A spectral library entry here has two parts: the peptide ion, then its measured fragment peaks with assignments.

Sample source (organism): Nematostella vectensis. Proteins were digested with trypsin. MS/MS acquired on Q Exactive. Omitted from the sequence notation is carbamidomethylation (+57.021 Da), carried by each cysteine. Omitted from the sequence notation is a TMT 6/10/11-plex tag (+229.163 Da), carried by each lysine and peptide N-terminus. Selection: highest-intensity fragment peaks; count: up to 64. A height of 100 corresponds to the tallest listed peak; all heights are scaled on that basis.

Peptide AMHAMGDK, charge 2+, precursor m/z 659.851
110.071 <9>[Imm-H] 112.087 <7>
115.086 <5> 133.043 <9>
140.047 <12> 158.092 <8>
158.136 <12> 171.076 <6>
175.118 <48> 176.159 <18>
185.055 <8> 188.159 <11>
200.138 <5> 230.058 <6>
230.169 <100>[whole tag] 269.105 <5>
271.175 <5> 273.212 <12>[a1+]
276.064 <19> 288.201 <6>
301.206 <38>[b1+] 317.202 <11>
368.190 <5> 376.275 <48>[y1+]
385.217 <8> 402.245 <89>
404.251 <10>[a2+] 428.222 <7>
432.246 <29>[b2+] 445.260 <15>
471.265 <9> 517.272 <14>
530.347 <5> 541.310 <15>[a3+]
542.269 <5> 548.322 <18>[y3+]
556.838 <13> 558.343 <10>
569.304 <32>[b3+] 640.340 <16>[b4+]
646.313 <36> 673.369 <45>
679.363 <32>[y4+] 715.482 <9>
750.400 <33>[y5+] 771.381 <10>[b5+]
774.413 <6> 784.370 <6>
802.413 <16> 820.422 <9>
887.450 <17>[y6+] 917.437 <33>
943.429 <19>[b7+] 944.390 <7>
961.432 <6> 1018.500 <11>[y7+]
1031.482 <14> 1043.462 <6>
1089.524 <17> 1110.660 <5>
1143.538 <14> 1160.564 <23>
1161.562 <86> 1300.673 <10>
Match probability: 90%

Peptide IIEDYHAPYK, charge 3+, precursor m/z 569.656
110.071 <100>[Imm-H] 119.081 <1>
120.081 <1> 132.076 <2>
136.076 <13>[Imm-Y] 141.101 <1>
165.102 <2> 166.060 <2>
176.159 <2> 181.108 <3>[HA-CO internal]
183.149 <1> 188.159 <1>
193.096 <3> 209.103 <4>[HA internal]
219.146 <1> 230.169 <17>[whole tag]
233.128 <2> 248.180 <2>
273.133 <2>[YH-CO internal] 275.080 <3>
284.102 <2> 301.128 <8>[YH internal]
310.207 <10> 315.258 <3>[a1+]
343.253 <7>[b1+] 367.720 <1>
372.165 <3>[YHA internal] 376.274 <25>[y1+]
402.253 <1> 456.337 <4>[b2+]
489.358 <5> 539.337 <11>[y2+]
585.378 <4>[b3+] 602.443 <1>
620.322 <2> 628.421 <2>
636.389 <48>[y3+] 700.405 <47>[b4+]
707.426 <11>[y4+] 733.405 <1>
776.419 <2> 812.578 <2>
835.473 <7>[a5+] 863.468 <31>[b5+]
913.625 <1> 954.522 <1>
972.532 <5>[a6+] 1000.526 <5>[b6+]
1071.562 <1>[b7+] 1090.556 <2>
Match probability: 99%

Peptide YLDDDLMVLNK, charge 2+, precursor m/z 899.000
101.071 <3> 102.055 <3>
110.071 <25> 120.081 <21>
136.075 <8>[Imm-Y] 140.047 <15>
158.092 <3> 168.065 <4>
175.119 <15> 176.159 <13>
188.159 <8> 229.166 <3>
230.169 <100>[whole tag] 238.082 <3>
248.180 <5> 307.105 <4>
317.201 <3> 329.238 <4>
362.119 <3> 365.237 <10>[a1+]
369.209 <3> 376.274 <27>[y1+]
393.232 <26>[b1+] 469.195 <3>
476.305 <8> 490.317 <19>[y2+]
503.293 <8> 506.315 <8>[b2+]
517.286 <13> 529.318 <4>
545.311 <7> 603.400 <22>[y3+]
621.342 <26>[b3+] 632.311 <6>
639.369 <4> 685.407 <4>
702.468 <11>[y4+] 736.369 <15>[b4+]
780.417 <5> 818.434 <3>
833.507 <10>[y5+] 851.394 <34>[b5+]
882.452 <17> 946.596 <12>[y6+]
964.480 <19>[b6+] 981.524 <5>
1008.528 <9> 1061.619 <8>[y7+]
1067.528 <6>[a7+] 1095.520 <25>[b7+]
1103.680 <7> 1176.648 <8>[y8+]
1194.588 <13>[b8+] 1291.672 <7>[y9+]
1307.672 <7>[b9+] 1366.643 <4>
1404.749 <8>[y10+] 1421.709 <3>[b10+]
1567.816 <4> 1621.817 <6>
1638.854 <8> 1639.848 <26>
1640.828 <4> 1778.964 <4>
Match probability: 99%

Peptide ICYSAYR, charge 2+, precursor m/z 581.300
110.071 <17> 112.087 <10>[Imm-R-NH3]
115.086 <5> 116.070 <8>
133.042 <7>[Imm-C(cam)] 136.075 <63>[Imm-Y]
140.047 <3> 158.092 <18>[y1-NH3+]
158.136 <5> 175.118 <66>[y1+]
176.159 <15> 188.159 <12>
206.092 <11> 230.169 <100>[whole tag]
248.180 <4> 273.211 <3>
296.105 <6>[CY-CO internal] 301.206 <5>
301.242 <3> 315.258 <16>[a1+]
321.154 <16>[y2-NH3+] 324.100 <4>[CY internal]
329.237 <4> 338.181 <4>[y2+]
343.253 <15>[b1+] 344.212 <4>
368.187 <6> 376.274 <15>
392.192 <3>[y3-NH3+] 393.121 <4>[CYS-H2O internal]
411.131 <4>[CYS internal] 463.306 <5>
464.159 <4> 473.255 <7>
496.249 <6>[y4+] 503.283 <21>[b2+]
530.348 <10> 545.311 <5>
549.360 <10> 586.337 <5>
617.416 <3> 633.412 <4>
638.351 <6>[a3+] 659.311 <7>[y5+]
666.345 <13>[b3+] 725.383 <5>[a4+]
730.476 <5> 735.367 <11>[b4-H2O+]
753.377 <31>[b4+] 792.455 <9>
796.419 <12>[a5+] 806.404 <7>[b5-H2O+]
819.342 <26>[y6+] 824.414 <33>[b5+]
855.437 <8> 887.604 <17>
932.427 <10> 932.558 <5>
959.483 <6> 986.440 <11>
1003.463 <56> 1003.592 <8>
1004.593 <25> 1143.577 <6>
Match probability: 99%

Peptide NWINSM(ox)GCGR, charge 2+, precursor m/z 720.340
100.087 <2> 110.071 <2>
112.087 <3>[Imm-R-NH3] 115.087 <2>
116.070 <2> 133.043 <3>[Imm-C(cam)]
136.075 <4> 138.055 <2>
140.047 <8> 155.081 <2>
158.092 <4>[y1-NH3+] 158.136 <2>
168.065 <2> 175.118 <7>[y1+]
176.159 <6> 188.159 <3>
215.113 <2>[y2-NH3+] 230.169 <24>[whole tag]
232.140 <2>[y2+] 248.180 <3>
316.216 <4>[a1+] 344.212 <12>[b1+]
355.193 <2> 375.144 <2>[y3-NH3+]
376.274 <5> 404.709 <2>
424.250 <2> 432.165 <2>[y4-NH3+]
449.191 <3>[y4+] 496.300 <2>
502.296 <5>[a2+] 506.212 <5>
530.291 <8>[b2+] 548.358 <2>
601.213 <2> 615.380 <3>[a3+]
619.306 <2> 629.826 <4>
638.022 <2> 643.375 <8>[b3+]
645.812 <2> 652.822 <2>
666.324 <2> 679.331 <1>
679.825 <9> 686.417 <2>
711.361 <3> 711.826 <1>[precursor-NH3++]
729.421 <1>[a4+] 733.302 <4>[y7-CH4SO+]
757.416 <6>[b4+] 816.454 <3>[a5+]
844.446 <4>[b5+] 846.385 <4>[y8-CH4SO+]
927.483 <2>[b6-CH4SO+] 984.503 <2>[b7-CH4SO+]
1032.464 <6>[y9-CH4SO+] 1146.506 <4>
1200.519 <2> 1217.543 <8>
1218.541 <23> 1282.532 <2>
1284.661 <2> 1375.670 <100>
Match probability: 99%

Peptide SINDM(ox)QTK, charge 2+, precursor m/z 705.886
138.054 <2> 140.047 <7>
158.136 <1> 168.065 <2>
176.159 <3> 188.159 <2>
230.169 <17>[whole tag] 248.180 <1>
289.206 <2>[a1+] 307.104 <1>
317.201 <8>[b1+] 376.274 <6>[y1+]
402.290 <3>[a2+] 430.285 <4>[b2+]
460.295 <1>[y2-NH3+] 477.322 <4>[y2+]
516.333 <2>[a3+] 544.328 <2>[b3+]
587.369 <1>[y3-H2O+] 588.353 <1>[y3-NH3+]
597.662 <1> 605.379 <2>[y3+]
638.367 <1> 651.874 <1>
659.354 <13>[b4+] 673.931 <1>
688.416 <9>[y4-CH4SO+] 742.390 <2>[b5-CH4SO+]
752.414 <1>[y4+] 803.443 <2>[y5-CH4SO+]
870.448 <2>[b6-CH4SO+] 917.484 <4>[y6-CH4SO+]
971.498 <1>[b7-CH4SO+] 989.507 <2>
1030.572 <2>[y7-CH4SO+] 1117.602 <4>
1171.617 <3> 1188.637 <8>
1189.635 <16> 1252.638 <1>
1253.635 <3> 1261.710 <14>
1328.752 <4> 1346.762 <100>
1392.752 <1> 1395.735 <3>
Match probability: 99%